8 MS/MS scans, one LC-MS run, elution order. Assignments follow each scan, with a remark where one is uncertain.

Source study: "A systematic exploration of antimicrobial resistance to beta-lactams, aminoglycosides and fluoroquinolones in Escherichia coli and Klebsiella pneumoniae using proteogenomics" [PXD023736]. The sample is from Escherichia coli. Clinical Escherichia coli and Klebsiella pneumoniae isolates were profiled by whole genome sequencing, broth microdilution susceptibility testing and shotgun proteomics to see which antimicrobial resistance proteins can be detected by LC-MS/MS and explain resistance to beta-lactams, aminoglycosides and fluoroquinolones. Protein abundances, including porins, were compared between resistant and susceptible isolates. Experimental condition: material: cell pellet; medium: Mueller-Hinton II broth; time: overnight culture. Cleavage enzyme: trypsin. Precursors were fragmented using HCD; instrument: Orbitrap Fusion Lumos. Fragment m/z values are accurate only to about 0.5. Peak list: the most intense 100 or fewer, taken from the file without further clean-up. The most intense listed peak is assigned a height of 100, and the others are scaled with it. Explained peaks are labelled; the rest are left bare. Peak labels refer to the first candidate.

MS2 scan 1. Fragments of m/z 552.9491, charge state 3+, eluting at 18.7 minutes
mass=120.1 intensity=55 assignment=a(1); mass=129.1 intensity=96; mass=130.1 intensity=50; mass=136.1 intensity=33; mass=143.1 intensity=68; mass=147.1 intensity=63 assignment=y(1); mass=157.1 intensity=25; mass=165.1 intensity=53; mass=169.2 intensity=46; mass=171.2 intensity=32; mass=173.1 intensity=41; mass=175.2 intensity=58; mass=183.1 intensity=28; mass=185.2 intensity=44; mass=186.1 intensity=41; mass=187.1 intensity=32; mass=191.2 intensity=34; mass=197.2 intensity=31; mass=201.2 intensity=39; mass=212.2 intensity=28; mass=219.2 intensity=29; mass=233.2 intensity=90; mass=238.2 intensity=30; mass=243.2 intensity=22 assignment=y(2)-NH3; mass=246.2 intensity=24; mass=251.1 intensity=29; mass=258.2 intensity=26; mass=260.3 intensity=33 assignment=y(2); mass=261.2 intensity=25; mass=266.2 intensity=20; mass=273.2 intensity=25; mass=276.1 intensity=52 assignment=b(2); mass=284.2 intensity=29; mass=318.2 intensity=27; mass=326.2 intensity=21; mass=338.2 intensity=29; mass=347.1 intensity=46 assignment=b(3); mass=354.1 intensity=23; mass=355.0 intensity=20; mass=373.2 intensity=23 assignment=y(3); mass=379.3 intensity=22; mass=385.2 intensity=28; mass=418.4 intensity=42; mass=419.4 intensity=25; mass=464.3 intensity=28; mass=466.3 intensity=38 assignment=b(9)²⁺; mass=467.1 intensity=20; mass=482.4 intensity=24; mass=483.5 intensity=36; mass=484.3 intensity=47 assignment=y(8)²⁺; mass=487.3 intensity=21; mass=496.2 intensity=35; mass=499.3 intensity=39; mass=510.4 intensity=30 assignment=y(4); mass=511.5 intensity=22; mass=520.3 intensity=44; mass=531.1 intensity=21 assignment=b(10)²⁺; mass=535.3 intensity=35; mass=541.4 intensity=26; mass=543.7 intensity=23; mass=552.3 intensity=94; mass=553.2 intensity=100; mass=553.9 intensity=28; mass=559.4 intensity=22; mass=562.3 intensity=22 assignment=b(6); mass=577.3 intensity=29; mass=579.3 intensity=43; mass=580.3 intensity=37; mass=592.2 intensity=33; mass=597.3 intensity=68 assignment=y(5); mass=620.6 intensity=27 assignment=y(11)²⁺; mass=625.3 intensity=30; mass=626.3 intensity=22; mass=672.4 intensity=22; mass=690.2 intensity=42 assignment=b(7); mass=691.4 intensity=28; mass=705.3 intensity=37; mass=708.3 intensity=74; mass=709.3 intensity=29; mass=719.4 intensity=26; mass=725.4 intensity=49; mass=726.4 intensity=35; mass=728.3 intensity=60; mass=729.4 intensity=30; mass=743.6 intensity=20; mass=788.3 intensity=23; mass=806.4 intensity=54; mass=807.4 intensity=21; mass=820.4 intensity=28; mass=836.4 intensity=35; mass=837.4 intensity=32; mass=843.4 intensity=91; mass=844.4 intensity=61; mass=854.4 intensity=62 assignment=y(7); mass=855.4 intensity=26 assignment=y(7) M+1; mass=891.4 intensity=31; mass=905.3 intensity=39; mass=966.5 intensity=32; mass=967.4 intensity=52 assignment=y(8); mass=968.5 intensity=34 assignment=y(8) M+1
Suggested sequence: M(+15.99)QAASGQLQQ(+0.98)SHLLK (0.65) / M(+15.99)QAASGQLQ(+0.98)QSHLLK (0.30)
Positional isomers that this scan does not fully resolve.
Source protein: Large ribosomal subunit protein uL29 (rpmC, P0A7M8)
Taxon: Escherichia coli
Observed mass: 1655.825 Da

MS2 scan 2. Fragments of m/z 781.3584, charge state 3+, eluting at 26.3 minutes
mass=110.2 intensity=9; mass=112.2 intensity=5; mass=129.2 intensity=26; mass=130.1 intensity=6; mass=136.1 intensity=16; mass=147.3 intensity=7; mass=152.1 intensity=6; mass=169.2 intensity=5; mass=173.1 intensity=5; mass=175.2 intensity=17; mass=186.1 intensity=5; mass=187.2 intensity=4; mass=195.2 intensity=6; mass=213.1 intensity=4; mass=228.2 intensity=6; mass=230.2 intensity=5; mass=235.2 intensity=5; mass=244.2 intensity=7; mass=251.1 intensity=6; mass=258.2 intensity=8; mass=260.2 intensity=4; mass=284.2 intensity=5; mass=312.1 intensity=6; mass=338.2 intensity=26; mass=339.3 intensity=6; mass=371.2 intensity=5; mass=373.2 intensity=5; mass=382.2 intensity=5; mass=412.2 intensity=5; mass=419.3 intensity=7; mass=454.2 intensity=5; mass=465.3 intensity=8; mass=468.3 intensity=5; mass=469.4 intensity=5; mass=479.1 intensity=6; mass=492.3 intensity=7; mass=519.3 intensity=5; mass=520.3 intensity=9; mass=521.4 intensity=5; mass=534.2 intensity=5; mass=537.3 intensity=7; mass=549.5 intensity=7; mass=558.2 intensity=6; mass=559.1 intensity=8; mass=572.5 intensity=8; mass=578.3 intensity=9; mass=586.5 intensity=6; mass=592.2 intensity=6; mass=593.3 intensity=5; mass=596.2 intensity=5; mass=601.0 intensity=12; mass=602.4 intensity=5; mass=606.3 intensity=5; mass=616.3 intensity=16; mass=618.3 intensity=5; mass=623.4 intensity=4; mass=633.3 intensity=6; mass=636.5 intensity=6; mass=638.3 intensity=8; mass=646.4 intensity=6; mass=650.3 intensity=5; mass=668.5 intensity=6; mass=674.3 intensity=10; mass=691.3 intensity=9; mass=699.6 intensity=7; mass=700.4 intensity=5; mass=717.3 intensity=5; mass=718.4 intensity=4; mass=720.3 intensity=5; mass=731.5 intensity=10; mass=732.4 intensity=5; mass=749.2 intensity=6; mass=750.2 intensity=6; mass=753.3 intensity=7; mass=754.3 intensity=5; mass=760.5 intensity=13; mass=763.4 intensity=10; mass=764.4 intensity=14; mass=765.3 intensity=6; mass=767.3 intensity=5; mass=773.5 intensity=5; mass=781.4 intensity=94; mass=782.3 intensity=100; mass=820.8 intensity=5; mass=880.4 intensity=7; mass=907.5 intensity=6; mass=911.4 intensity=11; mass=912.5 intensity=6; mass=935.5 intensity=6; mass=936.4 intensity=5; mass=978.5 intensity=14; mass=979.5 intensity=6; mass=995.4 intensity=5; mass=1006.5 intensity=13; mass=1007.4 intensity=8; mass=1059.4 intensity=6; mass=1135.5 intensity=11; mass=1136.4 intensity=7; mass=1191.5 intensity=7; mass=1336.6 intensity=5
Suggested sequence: no confident match
Observed mass: 2341.053 Da

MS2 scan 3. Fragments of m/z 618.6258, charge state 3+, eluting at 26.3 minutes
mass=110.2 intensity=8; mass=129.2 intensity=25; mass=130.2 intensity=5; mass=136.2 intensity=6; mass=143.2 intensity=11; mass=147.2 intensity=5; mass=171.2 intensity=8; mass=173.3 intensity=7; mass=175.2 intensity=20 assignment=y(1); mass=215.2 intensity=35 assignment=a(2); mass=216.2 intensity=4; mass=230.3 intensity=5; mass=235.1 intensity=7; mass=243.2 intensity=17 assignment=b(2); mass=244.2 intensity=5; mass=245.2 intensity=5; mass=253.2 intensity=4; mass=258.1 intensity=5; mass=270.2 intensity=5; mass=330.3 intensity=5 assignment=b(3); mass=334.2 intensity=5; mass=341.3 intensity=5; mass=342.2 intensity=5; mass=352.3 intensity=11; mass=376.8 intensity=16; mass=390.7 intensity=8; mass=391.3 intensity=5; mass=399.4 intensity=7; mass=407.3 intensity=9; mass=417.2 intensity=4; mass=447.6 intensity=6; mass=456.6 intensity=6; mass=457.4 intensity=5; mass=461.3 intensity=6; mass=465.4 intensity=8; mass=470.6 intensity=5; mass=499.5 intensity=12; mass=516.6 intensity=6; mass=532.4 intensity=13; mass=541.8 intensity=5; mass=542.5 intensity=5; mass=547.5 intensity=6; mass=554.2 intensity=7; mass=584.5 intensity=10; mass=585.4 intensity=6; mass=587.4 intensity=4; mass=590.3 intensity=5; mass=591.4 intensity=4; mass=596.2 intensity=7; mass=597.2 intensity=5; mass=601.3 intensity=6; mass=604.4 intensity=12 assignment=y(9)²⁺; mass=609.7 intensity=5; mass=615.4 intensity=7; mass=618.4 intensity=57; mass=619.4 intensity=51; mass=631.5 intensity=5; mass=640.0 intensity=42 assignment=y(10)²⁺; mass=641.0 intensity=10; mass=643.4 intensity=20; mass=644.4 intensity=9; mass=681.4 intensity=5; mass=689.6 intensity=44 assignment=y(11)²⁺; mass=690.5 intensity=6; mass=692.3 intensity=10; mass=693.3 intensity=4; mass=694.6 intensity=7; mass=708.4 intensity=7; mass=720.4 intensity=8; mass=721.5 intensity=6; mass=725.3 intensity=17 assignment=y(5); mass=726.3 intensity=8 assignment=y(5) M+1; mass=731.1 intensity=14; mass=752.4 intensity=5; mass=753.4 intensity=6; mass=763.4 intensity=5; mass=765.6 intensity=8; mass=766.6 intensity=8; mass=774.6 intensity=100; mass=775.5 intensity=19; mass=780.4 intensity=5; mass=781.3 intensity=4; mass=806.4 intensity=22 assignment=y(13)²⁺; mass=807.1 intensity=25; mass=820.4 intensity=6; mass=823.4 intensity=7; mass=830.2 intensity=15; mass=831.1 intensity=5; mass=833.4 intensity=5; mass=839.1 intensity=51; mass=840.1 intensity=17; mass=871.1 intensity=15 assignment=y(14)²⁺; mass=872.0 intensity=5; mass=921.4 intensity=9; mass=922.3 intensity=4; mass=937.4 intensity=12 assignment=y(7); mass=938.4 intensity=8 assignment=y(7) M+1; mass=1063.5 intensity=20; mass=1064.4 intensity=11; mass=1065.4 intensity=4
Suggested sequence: IESM(+15.99)VANRPDW(+3.99)C(+57.02)ISR (0.85) / none of these (0.15)
Elemental formula: C76H124N24O26S2
Source protein: Isoleucine--tRNA ligase (ileS, Q8XA49)
Taxon: Escherichia coli
Observed mass: 1852.856 Da

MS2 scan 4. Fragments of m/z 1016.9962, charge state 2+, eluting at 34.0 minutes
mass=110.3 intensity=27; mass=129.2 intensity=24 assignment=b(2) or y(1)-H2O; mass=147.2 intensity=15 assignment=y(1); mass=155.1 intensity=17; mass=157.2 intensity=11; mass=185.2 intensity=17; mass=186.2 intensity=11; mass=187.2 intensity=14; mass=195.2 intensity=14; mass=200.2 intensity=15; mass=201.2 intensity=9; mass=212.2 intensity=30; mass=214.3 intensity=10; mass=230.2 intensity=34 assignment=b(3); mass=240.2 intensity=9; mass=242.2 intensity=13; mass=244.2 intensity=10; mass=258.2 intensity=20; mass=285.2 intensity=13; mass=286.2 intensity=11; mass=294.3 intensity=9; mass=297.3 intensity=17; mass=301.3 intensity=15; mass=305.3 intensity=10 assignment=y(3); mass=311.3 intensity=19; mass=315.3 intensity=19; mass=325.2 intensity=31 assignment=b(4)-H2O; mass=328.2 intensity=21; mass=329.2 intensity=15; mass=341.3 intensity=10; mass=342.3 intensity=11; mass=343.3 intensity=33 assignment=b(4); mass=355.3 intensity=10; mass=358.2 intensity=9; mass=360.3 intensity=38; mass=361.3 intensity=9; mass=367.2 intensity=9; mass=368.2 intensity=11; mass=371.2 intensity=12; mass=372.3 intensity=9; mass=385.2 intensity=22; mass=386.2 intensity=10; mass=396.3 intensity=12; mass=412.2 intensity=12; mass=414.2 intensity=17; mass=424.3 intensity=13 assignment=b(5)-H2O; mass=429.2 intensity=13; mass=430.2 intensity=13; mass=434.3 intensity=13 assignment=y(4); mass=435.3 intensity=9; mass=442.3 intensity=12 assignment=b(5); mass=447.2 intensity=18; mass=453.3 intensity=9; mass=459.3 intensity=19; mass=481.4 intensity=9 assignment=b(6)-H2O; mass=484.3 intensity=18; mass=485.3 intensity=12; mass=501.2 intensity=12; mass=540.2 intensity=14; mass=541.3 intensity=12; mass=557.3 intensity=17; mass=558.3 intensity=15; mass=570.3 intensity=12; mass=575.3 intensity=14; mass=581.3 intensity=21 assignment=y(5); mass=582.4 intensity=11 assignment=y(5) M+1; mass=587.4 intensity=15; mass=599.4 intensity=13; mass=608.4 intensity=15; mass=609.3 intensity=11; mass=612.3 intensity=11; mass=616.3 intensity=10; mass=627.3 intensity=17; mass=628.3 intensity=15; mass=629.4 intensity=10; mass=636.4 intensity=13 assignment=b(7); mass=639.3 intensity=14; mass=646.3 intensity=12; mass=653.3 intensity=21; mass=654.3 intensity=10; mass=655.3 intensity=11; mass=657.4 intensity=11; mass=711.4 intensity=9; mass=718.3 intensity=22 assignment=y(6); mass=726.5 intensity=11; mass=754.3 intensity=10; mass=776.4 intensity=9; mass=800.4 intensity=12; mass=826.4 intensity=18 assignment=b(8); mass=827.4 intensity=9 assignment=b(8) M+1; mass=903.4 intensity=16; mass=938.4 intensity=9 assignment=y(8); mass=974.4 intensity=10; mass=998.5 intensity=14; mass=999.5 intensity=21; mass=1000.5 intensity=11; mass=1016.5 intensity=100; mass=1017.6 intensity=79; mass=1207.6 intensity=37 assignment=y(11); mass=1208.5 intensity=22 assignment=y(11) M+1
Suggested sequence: GATIVGHW(+3.99)PTAGYHFEASK (0.90)
Elemental formula: C93H133N25O27
Source protein: Flavodoxin 1 (fldA, P61951)
Taxon: Escherichia coli
Observed mass: 2031.978 Da

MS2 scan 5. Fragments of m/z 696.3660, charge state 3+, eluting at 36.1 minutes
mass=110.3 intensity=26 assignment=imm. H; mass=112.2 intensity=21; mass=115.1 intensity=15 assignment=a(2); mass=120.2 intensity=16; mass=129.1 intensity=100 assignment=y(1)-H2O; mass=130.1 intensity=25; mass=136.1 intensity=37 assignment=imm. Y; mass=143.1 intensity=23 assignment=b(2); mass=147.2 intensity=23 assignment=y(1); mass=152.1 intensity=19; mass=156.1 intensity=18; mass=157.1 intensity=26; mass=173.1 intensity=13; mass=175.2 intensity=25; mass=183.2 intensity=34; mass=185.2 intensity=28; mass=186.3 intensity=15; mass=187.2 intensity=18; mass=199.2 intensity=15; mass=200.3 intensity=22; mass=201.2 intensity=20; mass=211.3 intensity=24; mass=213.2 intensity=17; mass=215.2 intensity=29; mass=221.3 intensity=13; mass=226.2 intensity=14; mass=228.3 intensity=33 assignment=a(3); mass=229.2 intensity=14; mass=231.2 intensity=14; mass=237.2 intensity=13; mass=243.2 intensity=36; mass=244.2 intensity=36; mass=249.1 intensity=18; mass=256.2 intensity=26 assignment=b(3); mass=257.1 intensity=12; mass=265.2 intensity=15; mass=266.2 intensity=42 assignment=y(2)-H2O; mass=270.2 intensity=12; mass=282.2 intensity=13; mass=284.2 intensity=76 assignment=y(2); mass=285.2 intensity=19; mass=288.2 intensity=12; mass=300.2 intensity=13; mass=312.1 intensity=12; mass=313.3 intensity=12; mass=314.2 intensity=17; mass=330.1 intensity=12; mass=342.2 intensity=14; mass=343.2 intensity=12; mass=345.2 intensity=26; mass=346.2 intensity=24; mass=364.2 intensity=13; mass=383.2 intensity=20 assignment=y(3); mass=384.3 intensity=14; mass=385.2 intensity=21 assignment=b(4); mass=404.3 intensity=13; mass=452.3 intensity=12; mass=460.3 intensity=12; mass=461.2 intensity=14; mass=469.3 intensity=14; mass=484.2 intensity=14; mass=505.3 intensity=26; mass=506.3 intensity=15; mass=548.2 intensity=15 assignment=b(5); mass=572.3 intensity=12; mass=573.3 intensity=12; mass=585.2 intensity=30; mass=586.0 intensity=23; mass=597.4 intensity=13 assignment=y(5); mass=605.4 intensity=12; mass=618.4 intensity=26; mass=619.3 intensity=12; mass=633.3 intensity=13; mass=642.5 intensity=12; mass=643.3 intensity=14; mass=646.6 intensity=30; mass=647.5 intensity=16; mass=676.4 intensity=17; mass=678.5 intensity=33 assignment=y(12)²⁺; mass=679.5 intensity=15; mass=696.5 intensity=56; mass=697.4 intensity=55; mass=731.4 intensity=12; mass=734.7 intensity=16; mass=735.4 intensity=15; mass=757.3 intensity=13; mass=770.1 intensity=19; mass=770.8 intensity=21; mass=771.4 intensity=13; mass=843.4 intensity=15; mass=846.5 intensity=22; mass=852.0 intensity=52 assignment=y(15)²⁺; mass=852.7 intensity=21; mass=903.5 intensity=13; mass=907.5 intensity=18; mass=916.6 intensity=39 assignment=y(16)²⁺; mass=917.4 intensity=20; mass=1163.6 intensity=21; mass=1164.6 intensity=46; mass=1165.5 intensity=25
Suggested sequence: AAIEYAIAN(+0.98)DRDSVTLVHK (0.85) / none of these (0.15)
Elemental formula: C91H147N25O31
Source protein: Isocitrate dehydrogenase [NADP] (icd, P08200)
Taxon: Escherichia coli
Observed mass: 2086.076 Da

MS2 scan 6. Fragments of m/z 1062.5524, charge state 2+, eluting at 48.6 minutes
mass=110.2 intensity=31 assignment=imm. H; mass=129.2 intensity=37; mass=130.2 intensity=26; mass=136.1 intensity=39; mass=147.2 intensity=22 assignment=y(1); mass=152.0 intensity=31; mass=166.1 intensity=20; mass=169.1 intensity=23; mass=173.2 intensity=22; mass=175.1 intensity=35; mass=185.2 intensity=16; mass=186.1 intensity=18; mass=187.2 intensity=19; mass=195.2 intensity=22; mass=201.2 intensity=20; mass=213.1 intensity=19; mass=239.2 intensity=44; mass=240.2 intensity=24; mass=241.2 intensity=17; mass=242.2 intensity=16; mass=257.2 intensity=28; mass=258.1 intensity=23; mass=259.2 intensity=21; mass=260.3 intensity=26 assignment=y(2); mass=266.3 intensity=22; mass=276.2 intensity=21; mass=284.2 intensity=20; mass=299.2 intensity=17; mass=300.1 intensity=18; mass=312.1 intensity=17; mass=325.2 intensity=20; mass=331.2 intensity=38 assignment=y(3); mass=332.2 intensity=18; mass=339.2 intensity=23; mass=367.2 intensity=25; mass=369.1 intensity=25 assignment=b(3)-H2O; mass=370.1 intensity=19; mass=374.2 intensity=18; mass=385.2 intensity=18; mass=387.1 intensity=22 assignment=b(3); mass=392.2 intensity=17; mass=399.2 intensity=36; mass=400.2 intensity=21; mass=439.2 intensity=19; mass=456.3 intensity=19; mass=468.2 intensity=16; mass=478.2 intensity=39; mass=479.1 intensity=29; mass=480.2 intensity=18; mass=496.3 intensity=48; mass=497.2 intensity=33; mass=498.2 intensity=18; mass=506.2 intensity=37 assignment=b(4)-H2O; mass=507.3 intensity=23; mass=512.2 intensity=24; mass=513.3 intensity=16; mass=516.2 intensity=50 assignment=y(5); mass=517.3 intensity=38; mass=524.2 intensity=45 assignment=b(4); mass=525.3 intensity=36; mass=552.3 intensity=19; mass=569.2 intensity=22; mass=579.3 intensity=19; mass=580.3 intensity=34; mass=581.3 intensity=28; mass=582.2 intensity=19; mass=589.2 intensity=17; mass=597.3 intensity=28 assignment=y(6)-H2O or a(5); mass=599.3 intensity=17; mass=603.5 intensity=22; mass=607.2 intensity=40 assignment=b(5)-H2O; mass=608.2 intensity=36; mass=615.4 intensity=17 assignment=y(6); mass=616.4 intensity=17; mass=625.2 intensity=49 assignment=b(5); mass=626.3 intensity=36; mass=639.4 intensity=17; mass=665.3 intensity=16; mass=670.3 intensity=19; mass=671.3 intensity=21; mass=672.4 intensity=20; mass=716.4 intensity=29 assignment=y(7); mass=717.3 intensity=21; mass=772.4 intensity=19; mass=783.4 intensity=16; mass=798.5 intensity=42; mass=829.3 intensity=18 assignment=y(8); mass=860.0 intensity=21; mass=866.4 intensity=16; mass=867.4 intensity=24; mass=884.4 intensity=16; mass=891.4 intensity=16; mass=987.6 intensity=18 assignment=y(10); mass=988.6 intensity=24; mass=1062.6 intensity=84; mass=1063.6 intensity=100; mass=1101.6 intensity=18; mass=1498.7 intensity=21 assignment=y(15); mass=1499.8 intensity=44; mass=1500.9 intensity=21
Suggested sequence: EEQHTPVSDISALTVGQALK selected as M+1 (0.70) / EEQHTPVSDISALTVGQ(+0.98)ALK (0.15) / none of these (0.15)
The extra dalton could be deamidation or an isotope peak.
Source protein: RNA chaperone ProQ (proQ, Q8XCM4)
Taxon: Escherichia coli
Observed mass: 2123.090 Da (M+1 peak)

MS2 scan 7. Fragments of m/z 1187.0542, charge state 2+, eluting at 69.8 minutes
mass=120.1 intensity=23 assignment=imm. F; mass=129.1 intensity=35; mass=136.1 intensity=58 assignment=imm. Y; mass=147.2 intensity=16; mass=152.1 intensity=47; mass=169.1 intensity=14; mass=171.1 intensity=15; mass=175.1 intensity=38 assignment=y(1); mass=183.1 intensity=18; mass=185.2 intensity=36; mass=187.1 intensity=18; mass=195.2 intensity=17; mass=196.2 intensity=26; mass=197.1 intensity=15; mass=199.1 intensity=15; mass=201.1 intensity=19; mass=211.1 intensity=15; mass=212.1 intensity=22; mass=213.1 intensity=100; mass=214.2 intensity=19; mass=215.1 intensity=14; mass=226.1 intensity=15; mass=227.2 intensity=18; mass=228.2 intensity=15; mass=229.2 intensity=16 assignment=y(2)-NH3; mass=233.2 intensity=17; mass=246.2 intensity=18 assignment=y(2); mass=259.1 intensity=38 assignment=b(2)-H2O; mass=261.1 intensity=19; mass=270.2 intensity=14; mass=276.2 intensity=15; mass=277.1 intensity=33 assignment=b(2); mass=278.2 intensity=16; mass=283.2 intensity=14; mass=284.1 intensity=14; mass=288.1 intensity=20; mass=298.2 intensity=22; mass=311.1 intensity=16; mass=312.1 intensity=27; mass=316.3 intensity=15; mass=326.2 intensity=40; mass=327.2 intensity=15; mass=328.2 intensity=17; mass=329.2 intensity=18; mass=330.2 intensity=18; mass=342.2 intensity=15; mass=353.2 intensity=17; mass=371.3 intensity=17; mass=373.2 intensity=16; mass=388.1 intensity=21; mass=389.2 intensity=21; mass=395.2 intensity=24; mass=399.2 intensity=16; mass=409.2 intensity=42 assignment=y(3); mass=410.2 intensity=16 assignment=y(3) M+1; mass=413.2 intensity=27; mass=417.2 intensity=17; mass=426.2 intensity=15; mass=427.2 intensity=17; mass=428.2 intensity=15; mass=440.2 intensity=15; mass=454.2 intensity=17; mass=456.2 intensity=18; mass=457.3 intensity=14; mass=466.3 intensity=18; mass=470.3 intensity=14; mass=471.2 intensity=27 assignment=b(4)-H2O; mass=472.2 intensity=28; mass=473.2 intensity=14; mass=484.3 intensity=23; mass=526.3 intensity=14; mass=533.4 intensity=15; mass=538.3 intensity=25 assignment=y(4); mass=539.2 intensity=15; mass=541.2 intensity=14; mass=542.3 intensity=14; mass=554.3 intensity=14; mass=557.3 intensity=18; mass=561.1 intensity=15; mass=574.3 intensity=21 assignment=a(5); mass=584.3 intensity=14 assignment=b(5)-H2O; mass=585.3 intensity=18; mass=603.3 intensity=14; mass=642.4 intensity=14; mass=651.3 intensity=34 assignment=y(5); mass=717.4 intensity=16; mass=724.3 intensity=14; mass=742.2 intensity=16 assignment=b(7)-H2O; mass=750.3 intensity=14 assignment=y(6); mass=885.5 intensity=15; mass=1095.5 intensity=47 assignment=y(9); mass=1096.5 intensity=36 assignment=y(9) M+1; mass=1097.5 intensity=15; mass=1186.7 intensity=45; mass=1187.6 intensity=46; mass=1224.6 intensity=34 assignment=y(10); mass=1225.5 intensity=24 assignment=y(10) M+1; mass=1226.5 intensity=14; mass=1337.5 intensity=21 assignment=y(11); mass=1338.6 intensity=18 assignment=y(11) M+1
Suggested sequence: EM(+15.99)PDLSAFQLEGC(+57.02)QVLEYAR selected as M+1 (0.98)
Elemental formula: C102H158N26O35S2
Source protein: tRNA pseudouridine synthase D (truD, Q8X7Y6)
Taxon: Escherichia coli
Observed mass: 2372.094 Da (M+1 peak)

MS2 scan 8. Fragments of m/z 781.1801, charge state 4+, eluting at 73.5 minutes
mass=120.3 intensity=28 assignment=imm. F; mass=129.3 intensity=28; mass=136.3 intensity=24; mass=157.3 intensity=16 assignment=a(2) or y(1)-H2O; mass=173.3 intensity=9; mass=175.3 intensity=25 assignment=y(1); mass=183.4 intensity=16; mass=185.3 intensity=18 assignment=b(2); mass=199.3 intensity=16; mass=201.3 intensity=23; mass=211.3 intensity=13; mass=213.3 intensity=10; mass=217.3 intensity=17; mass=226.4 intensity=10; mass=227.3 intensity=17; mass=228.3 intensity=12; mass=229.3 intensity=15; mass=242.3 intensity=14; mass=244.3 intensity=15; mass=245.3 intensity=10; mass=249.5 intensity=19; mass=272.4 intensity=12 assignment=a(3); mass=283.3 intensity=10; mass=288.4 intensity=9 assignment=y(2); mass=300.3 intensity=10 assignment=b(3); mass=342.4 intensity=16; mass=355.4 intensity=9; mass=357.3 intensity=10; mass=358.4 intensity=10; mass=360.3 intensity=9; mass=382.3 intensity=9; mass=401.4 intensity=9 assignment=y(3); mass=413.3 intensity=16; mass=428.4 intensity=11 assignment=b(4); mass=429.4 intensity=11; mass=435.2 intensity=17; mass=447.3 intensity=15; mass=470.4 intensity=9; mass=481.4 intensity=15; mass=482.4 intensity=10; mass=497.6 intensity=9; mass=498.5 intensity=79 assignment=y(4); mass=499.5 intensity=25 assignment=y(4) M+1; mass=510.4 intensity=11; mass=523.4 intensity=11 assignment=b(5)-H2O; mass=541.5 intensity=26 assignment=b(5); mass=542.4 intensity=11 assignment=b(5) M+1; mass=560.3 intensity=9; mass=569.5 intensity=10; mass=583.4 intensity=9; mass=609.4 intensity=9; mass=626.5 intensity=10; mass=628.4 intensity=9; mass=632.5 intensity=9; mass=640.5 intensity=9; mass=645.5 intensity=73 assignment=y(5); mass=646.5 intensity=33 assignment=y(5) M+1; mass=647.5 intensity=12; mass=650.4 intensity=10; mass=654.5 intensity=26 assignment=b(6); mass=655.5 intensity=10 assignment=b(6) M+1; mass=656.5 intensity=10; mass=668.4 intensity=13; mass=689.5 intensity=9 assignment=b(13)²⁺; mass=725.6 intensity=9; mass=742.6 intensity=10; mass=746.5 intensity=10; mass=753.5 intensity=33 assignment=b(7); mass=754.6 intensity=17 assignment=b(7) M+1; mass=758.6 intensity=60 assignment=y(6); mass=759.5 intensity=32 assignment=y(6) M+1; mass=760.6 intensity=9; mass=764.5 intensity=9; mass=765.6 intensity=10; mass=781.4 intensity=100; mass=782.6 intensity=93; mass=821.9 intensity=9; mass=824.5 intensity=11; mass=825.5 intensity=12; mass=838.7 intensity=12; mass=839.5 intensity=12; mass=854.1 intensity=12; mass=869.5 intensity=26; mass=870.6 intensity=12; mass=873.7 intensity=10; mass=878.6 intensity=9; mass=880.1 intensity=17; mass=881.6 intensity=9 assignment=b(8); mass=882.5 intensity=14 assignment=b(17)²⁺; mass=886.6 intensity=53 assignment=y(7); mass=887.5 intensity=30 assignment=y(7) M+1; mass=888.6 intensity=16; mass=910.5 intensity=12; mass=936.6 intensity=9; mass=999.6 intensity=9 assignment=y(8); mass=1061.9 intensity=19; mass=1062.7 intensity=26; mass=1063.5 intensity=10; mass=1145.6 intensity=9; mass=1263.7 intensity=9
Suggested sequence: ALDKLIVKPNAVN(+0.98)GELSEDDIQLFPLLR (0.55) / ALDKLIVKPN(+0.98)AVNGELSEDDIQLFPLLR (0.40)
Positional isomers that this scan does not fully resolve.
Source protein: Glutaredoxin 2 (grxB, P0AC61)
Taxon: Escherichia coli
Observed mass: 3120.691 Da